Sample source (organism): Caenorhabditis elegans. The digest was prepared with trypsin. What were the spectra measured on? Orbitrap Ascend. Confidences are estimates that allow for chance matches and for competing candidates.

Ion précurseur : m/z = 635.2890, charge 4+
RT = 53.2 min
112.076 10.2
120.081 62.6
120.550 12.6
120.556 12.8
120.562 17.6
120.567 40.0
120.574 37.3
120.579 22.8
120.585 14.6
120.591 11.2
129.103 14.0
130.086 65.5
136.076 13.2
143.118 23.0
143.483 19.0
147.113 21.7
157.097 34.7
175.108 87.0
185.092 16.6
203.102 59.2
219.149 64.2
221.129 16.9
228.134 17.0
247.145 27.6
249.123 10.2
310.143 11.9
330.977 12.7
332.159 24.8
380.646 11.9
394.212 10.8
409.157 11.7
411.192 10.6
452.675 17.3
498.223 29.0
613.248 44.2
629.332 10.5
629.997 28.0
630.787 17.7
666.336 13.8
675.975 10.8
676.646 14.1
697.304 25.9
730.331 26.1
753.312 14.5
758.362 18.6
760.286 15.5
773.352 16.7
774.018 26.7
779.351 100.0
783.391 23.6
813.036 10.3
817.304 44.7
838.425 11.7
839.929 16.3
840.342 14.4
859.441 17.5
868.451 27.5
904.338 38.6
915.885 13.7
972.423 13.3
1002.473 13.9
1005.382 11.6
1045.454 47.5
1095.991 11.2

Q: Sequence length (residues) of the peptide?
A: 22 residues in total.

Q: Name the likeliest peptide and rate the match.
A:
  TTFVFLDHLKDTDTSGM[+15.9949]DSTM[+31.9898]K (90%)

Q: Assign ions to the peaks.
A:
Imm-F: 120.081
y1-H2O+: 129.103
y1-NH3+: 130.086
y1+: 147.113
a2+: 175.108
b2-H2O+: 185.092
b2+: 203.102
internal FV-CO: 219.149
internal TF-CO: 221.129
internal FV: 247.145
internal TF: 249.123
y2+: 310.143
b3-H2O+: 332.159
y6++: 380.646
internal FVF: 394.212
y7++: 409.157
y3+: 411.192
y8++: 452.675
y4+: 498.223
y5+: 613.248
precursor-H2O++++: 630.787
y18+++: 697.304
y19+++: 730.331
y7-CH4SO+: 753.312
y6+: 760.286
y20+++: 779.351
y21+++: 813.036
y7+: 817.304
y8-CH4SO+: 840.342
y8+: 904.338
y9+: 1005.382
y18++: 1045.454

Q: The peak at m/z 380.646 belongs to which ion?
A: The peak at m/z 380.646 belongs to y6++, i.e. the last 6 residues (MDSTMK), charge 2+.

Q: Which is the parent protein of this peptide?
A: Chromosome condensation protein dpy-27 (dpy-27, P48996), residues 675 to 696.

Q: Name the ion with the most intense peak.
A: The identity of the m/z 779.351 peak is y20+++: the last 20 residues (FVFLDHLKDTDTSGMDSTMK), charge 3+.

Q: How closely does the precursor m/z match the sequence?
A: Calc. m/z 635.2898, error -1.3 ppm.